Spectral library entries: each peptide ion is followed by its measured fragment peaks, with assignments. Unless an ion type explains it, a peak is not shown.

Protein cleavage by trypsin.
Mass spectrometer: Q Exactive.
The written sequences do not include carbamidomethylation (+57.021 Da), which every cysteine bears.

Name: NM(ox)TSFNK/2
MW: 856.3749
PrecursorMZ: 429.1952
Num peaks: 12
120.0810 47 immonium F
129.1024 100 y1-H2O
130.0864 28 y1-NH3
147.1127 33 y1
198.0876 7 b2-CH4SO
244.1296 20 y2-NH3
245.0596 7 b2-NH3
261.1559 42 y2
262.0855 18 b2
408.2241 23 y3
495.2556 44 y4
596.3040 11 y5
Certainty: firm